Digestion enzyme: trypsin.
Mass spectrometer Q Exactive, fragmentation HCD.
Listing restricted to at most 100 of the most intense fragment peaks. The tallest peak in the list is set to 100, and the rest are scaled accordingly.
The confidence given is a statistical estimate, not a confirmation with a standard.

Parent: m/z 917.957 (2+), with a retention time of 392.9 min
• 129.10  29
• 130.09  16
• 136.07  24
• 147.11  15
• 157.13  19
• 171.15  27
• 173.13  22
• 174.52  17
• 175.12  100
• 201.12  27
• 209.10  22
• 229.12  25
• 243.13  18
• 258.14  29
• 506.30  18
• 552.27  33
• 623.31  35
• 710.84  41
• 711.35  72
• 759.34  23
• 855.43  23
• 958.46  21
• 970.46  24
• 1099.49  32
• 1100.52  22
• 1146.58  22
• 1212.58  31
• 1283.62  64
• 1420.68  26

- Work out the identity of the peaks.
  175.12 (y1); 201.12 (a2); 209.10 (internal HA); 229.12 (b2); 243.13 (internal LE); 506.30 (y4); 552.27 (b5); 623.31 (b6); 710.84 (y12++); 855.43 (y7); 970.46 (y8); 1099.49 (y9); 1212.58 (y10); 1283.62 (y11); 1420.68 (y12)

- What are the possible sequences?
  {"IDSVHALEDFSDAFLR": "fairly confident"}

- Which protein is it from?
  Enoyl reductase (ER) domain-containing protein (TRIADDRAFT_13142, B3S5H8, Trichoplax adhaerens), residues 313 to 328.

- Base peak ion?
  m/z 175.12 is identified as y1, representing the last residue (R), charge 1+.